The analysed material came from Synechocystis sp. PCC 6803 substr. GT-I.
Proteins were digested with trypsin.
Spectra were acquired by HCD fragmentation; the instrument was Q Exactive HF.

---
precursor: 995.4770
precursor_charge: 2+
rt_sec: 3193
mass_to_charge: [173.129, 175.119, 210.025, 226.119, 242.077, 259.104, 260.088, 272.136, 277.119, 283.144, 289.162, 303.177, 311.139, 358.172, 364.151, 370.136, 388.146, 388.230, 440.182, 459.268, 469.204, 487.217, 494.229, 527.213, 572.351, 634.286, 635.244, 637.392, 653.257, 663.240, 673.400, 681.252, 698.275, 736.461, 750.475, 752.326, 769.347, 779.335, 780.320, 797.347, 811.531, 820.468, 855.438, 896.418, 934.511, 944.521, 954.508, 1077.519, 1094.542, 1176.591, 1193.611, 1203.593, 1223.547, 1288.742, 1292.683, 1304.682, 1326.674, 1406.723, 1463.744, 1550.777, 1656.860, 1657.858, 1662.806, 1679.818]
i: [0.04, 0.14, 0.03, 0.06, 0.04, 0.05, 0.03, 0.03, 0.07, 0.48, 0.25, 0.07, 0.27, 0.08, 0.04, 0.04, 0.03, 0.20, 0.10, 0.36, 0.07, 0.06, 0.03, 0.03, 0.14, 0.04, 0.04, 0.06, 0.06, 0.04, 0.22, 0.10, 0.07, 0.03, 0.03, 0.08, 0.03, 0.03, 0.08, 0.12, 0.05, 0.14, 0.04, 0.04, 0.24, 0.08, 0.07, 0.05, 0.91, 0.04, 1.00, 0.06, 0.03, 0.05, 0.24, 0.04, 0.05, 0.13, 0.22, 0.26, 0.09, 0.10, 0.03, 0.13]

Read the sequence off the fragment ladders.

Precursor m/z = 995.4770, charge = 2+, neutral mass = 1988.939 Da.

y-ion ladder, read starting at the C-terminus, from H2O plus a proton (19.018):
y1 175.119: +156.101 = R
y2 289.162: +114.043 = N
y3 388.230: +99.068 = V
y4 459.268: +71.038 = A
y5 572.351: +113.083 = L/I
y6 673.400: +101.049 = T
y7 820.468: +147.068 = F
y8 934.511: +114.043 = N
y9 1094.542: +160.031 = C(+57.02)
y10 1193.611: +99.069 = V
y11 1292.683: +99.072 = V
y12 1406.723: +114.040 = N
y13 1463.744: +57.021 = G
y14 1550.777: +87.033 = S
y15 1679.818: +129.041 = E
From the final y ion to the full peptide (MH+): 310.13 = a mass that would fit F + Y

With a proton (1.007) as the starting point, the b ladder from the N-terminus reads:
b2 311.139: +310.132 = a mass that would fit F + Y
b3 440.182: +129.043 = E
b4 527.213: +87.031 = S
b6 698.275: +171.062 = a mass that would fit G + N
b7 797.347: +99.072 = V
b8 896.418: +99.071 = V

What the steps support is [310.132 Da]ESGNVVC(cam)NFTLAVNR; they leave the rest open. I and L are not distinguished.

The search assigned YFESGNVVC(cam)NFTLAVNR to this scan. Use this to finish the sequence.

The gap of 310.132 is YF, calculated 310.132.
Peptide mass: 1988.941 Da (calculated).

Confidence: firm, 99%
Peak annotations: {"175.12": "y1", "289.16": "y2", "388.23": "y3", "459.27": "y4", "572.35": "y5", "673.40": "y6", "820.47": "y7", "934.51": "y8", "1094.54": "y9", "1193.61": "y10", "1292.68": "y11", "1406.72": "y12", "1463.74": "y13", "1550.78": "y14", "1679.82": "y15", "311.14": "b2", "440.18": "b3", "527.21": "b4", "698.28": "b6", "797.35": "b7", "896.42": "b8", "272.14": "y2-NH3", "1077.52": "y9-NH3", "1176.59": "y10-NH3", "1662.81": "y15-NH3", "681.25": "b6-NH3", "779.34": "b7-H2O", "780.32": "b7-NH3", "283.14": "a2", "769.35": "a7", "259.10": "internal-SGN", "277.12": "internal-FE", "358.17": "internal-SGNV", "364.15": "internal-FES", "388.15": "internal-ESGN"}